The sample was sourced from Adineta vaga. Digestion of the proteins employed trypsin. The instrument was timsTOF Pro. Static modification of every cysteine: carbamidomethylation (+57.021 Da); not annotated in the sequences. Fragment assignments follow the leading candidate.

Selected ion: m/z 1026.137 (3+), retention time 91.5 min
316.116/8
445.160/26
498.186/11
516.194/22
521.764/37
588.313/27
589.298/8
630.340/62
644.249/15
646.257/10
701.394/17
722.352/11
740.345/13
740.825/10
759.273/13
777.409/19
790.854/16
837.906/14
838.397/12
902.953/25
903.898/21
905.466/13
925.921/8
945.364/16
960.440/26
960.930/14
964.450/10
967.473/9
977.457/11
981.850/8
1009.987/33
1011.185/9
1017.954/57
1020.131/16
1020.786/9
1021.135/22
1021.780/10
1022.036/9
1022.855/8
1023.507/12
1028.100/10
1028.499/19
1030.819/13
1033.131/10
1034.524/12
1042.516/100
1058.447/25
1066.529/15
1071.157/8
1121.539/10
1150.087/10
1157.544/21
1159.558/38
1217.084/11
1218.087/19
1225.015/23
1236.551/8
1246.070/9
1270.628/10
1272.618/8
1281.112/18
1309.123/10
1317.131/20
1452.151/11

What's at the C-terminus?
R (arginine).

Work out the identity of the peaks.
- b(3), 316.116
- b(4), 445.160
- b(5)-18, 498.186
- b(5), 516.194
- y(9)(2+), 521.764
- y(5), 588.313
- b(6), 644.249
- y(6), 701.394
- b(7), 759.273
- y(14)(2+), 837.906
- b(15)(2+), 903.898
- b(8), 945.364
- b(16)(2+), 960.440
- y(17)(2+), 1009.987
- b(17)(2+), 1017.954
- prec-18(3+), 1020.131
- y(9), 1042.516
- b(9), 1058.447
- y(18)(2+), 1066.529
- y(10), 1157.544
- y(19)(2+), 1159.558
- y(20)(2+), 1217.084
- b(21)-17(2+), 1236.551
- y(11), 1270.628
- y(21)-17(2+), 1272.618
- y(21)(2+), 1281.112

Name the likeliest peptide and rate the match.
1. DAEEAQDWISEKFEQLDPDELGQDLR [high]
Likely interfering peptide: YGMLGSIDSNTGDSSLGWDTDQFPMNLR [z=3] - y(5) 630.340, b(7) 722.352, y(6) 777.409, y(7) 905.466, y(9) 1121.539